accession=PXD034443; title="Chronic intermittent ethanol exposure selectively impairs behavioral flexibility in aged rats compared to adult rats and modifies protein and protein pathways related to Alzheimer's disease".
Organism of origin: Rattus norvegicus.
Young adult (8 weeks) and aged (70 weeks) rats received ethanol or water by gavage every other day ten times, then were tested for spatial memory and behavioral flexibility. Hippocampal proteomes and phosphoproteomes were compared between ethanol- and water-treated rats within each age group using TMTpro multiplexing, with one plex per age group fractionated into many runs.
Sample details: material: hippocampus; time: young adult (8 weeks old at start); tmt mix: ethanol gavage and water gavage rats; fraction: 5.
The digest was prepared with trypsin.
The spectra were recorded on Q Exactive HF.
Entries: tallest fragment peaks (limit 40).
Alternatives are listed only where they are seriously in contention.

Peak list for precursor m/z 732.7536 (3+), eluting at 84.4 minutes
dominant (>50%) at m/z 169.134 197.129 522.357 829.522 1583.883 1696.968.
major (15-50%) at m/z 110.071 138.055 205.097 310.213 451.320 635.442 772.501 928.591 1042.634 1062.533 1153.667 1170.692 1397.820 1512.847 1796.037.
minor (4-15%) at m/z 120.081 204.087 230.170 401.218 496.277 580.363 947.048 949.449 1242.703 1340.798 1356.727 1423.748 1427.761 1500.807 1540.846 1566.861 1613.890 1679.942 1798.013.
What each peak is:
mz,ion
451.320,y1 +K[+304.2071]
522.357,y2 +A
635.442,y3 +I
772.501,y4 +H
829.522,y5 +G
928.591,y6 +V
1042.634,y7 +N
1170.692,y8 +Q
1340.798,y10 +GI
1397.820,y11 +G
1512.847,y12 +D
1583.883,y13 +A
1696.968,y14 +I
1796.037,y15 +V
947.048,y16++ +P
205.097,b2 +FG
401.218,b4 +VP
1153.667,y8-NH3
1566.861,y13-NH3
1679.942,y14-NH3
169.134,internal VP-CO
197.129,internal VP
310.213,internal PVI
496.277,internal PVIAD
110.071,immonium H
120.081,immonium F
Peptide: FGVPVIADGGIQNVGHIAK[+304.2071]
Confidence: 99%
Calculated mass: 2195.2387 Da
Precursor mass error: +0.1 ppm
Intensity explained: 87%
Order not shown by the fragments: F1-G2, G10-I11